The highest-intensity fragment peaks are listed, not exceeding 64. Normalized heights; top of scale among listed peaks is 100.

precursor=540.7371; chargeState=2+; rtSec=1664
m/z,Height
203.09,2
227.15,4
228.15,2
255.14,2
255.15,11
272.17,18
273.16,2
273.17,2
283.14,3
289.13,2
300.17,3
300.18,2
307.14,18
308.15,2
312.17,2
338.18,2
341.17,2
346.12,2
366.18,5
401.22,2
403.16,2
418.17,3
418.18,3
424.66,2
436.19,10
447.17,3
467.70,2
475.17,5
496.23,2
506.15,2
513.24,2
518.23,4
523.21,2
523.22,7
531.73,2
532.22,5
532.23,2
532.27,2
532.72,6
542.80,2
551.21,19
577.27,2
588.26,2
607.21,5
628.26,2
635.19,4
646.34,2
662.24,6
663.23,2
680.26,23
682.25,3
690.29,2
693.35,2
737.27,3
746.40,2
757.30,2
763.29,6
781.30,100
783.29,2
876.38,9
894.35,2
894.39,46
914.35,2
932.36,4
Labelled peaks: 307.14 is y2+ +C(+57.02)K, 436.19 is y3+ +E, 551.21 is y4+ +D, 680.26 is y5+ +E, 781.30 is y6+ +T, 894.39 is y7+ +L, 401.22 is b3+ +WLT, 289.13 is y2-H2O+, 662.24 is y5-H2O+, 663.23 is y5-NH3+, 763.29 is y6-H2O+, 876.38 is y7-H2O+, 272.17 is a2+, 531.73 is p-H2O++, 532.22 is p-NH3++, 475.17 is int TEDE, 532.72 is p-NH3++ M+1
Suggested sequence: WLTEDEC(+57.02)K
Certainty: 99%
Elemental formula: C46H69N11O17S; Precursor error: +0.3 ppm; Bonds covered: 6 of 7; Source protein: SCP2 domain-containing protein (NEF87_001315, A0ABY6HND2); Protein positions: 6-13; Measured neutral mass: 1079.460 Da; Order taken from the database: C7-K8

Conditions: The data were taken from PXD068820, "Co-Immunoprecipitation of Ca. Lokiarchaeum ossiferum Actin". Organism(s): Candidatus Lokiarchaeum ossiferum. Conditions of this sample: material: formaldehyde-crosslinked cell lysate; treatment: IgG beads (control); extract: immunoprecipitation, on-bead digest. Protease for the digest: trypsin. Instrument = timsTOF HT.